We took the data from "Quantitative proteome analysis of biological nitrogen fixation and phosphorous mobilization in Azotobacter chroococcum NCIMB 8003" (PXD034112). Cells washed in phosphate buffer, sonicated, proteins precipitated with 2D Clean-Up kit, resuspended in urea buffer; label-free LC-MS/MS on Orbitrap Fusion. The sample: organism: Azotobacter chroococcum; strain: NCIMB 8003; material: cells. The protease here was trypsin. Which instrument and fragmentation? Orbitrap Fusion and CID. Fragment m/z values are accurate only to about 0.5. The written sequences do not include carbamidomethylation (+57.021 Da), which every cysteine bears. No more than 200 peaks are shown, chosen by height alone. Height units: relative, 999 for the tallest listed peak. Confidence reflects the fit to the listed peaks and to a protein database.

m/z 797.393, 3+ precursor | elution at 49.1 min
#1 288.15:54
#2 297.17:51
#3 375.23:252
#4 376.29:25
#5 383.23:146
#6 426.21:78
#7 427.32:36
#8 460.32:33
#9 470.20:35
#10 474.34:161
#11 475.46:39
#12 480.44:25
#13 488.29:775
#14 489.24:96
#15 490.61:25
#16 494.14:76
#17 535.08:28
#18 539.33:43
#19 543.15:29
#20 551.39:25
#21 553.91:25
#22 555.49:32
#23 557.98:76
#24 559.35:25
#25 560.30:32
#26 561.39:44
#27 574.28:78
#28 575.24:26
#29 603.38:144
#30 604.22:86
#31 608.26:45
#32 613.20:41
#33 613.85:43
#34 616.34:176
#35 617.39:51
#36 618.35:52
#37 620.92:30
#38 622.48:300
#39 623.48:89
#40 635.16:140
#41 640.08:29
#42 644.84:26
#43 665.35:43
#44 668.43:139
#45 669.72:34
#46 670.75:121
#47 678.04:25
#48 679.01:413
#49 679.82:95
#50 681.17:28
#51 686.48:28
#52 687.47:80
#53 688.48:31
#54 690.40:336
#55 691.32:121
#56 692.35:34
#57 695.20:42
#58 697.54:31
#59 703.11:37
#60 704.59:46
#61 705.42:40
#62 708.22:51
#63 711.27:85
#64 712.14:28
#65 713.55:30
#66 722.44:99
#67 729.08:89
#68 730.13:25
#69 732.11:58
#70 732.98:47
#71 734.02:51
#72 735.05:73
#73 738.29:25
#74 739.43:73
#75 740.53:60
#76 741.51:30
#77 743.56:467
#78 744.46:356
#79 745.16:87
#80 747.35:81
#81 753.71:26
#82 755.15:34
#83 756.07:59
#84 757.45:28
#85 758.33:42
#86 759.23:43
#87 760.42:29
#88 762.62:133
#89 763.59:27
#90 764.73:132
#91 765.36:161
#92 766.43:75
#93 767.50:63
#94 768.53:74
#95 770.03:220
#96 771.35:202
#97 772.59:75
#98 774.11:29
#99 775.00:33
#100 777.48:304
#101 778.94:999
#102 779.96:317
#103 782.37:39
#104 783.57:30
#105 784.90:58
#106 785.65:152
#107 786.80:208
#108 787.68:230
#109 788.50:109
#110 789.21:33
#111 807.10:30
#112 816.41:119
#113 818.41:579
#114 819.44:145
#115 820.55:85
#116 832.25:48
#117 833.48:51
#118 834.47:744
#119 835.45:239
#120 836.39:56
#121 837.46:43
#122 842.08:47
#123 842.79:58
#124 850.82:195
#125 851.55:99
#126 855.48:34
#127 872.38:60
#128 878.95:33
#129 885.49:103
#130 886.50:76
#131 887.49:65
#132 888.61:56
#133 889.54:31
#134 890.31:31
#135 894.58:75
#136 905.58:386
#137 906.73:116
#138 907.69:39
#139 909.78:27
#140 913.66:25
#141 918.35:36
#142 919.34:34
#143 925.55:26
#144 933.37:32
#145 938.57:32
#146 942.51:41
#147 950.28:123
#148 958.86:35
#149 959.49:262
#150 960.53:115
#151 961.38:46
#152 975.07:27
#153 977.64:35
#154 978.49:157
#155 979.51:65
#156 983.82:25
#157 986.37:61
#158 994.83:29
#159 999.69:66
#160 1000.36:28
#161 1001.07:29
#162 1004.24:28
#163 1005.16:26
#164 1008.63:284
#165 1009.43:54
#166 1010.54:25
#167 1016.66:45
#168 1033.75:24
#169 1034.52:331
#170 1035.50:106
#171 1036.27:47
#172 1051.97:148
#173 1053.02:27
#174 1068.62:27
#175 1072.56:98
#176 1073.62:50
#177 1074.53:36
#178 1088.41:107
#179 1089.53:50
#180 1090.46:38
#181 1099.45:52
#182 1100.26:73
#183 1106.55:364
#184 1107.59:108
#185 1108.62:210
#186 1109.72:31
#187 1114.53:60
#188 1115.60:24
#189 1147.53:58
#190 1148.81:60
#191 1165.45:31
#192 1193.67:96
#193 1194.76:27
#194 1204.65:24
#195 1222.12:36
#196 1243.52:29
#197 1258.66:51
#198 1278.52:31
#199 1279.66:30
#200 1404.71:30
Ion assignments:
y3	375.23
y4	474.34
y5	603.38
y6	690.40
y7	777.48
y8	834.47
y9	905.58
y10	1034.52
y13	1404.71
y15(2+)	786.80
b7	747.35
b8	818.41
b11	1114.53
b12	1243.52
b12(2+)	622.48
b13(2+)	679.01
b14(2+)	743.56
b15(2+)	778.94
b20(2+)	1008.63
b21(2+)	1051.97
b22(2+)	1108.62
b15-18(2+)	770.03
b18-18(2+)	885.49
b17(2+) or y17(2+)	850.82
y3 iso1	376.29
y4 iso1	475.46
y6 iso1	691.32
b8 iso1	819.44
y8 iso1	835.45
y9 iso1	906.73
y10 iso1	1035.50
b11 iso1	1115.60
Best hit: SMDREAGAPAQEIEAGSSEVSIR (prob. 0.99)
PTMs: none; Formula: C96H160N30O39S; Theoretical neutral mass: 2389.1180 Da; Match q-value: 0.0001; Precursor neutral mass: 2389.157 Da; Order not fixed by the main ion series: S1-G7, P9-A10